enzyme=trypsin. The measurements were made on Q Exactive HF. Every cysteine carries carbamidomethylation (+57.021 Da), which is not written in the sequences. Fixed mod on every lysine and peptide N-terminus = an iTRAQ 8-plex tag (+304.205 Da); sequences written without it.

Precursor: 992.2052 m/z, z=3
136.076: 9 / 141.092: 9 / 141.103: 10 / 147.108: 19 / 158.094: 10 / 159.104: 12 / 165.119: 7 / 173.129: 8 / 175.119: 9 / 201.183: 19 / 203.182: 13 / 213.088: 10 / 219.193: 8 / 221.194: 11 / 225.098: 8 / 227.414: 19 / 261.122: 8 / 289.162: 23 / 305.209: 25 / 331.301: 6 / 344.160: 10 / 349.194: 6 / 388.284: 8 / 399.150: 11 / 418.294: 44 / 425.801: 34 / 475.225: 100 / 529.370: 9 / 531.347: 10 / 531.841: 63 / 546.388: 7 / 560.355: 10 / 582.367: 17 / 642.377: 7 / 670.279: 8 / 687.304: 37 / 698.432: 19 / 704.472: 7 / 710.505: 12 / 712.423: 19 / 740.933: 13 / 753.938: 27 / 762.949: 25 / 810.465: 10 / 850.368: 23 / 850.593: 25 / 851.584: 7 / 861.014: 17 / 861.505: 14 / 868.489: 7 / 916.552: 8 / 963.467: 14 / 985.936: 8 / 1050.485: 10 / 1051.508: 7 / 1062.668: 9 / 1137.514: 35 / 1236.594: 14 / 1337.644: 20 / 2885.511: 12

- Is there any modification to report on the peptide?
  None to report.

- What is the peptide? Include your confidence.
  LKPDTPYTITVSSLYPDGEGGR (very strong, 99%)

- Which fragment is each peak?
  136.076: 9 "imm(Y)" / 141.092: 9 "none" / 141.103: 10 "none" / 147.108: 19 "none" / 158.094: 10 "y1-NH3" / 159.104: 12 "none" / 165.119: 7 "none" / 173.129: 8 "none" / 175.119: 9 "y1" / 201.183: 19 "none" / 203.182: 13 "none" / 213.088: 10 "int. PD" / 219.193: 8 "none" / 221.194: 11 "none" / 225.098: 8 "none" / 227.414: 19 "none" / 261.122: 8 "int. PY" / 289.162: 23 "y3" / 305.209: 25 "none" / 331.301: 6 "none" / 344.160: 10 "y7^2" / 349.194: 6 "none" / 388.284: 8 "none" / 399.150: 11 "int. PDGE" / 418.294: 44 "b1" / 425.801: 34 "b2^2" / 475.225: 100 "y5" / 529.370: 9 "none" / 531.347: 10 "none" / 531.841: 63 "b4^2" / 546.388: 7 "none" / 560.355: 10 "none" / 582.367: 17 "b5^2" / 642.377: 7 "none" / 670.279: 8 "y7-NH3" / 687.304: 37 "y7" / 698.432: 19 "none" / 704.472: 7 "none" / 710.505: 12 "none" / 712.423: 19 "b7^2" / 740.933: 13 "none" / 753.938: 27 "b8-H2O^2" / 762.949: 25 "b8^2" / 810.465: 10 "none" / 850.368: 23 "y8" / 850.593: 25 "b2" / 851.584: 7 "none" / 861.014: 17 "b10-H2O^2" / 861.505: 14 "b10-NH3^2" / 868.489: 7 "none" / 916.552: 8 "none" / 963.467: 14 "none" / 985.936: 8 "none" / 1050.485: 10 "y10" / 1051.508: 7 "none" / 1062.668: 9 "b4" / 1137.514: 35 "y11" / 1236.594: 14 "y12" / 1337.644: 20 "y13" / 2885.511: 12 "none"

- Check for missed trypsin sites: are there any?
  Count: 0.

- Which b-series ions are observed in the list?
  b1, b2, b4, b5, b7 and b8.

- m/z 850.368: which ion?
  Peak at m/z 850.368, assigned y8: the last 8 residues (YPDGEGGR), charge 1+.

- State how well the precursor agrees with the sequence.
  m/z calculated: 992.2042. Resulting error: +1.0 ppm.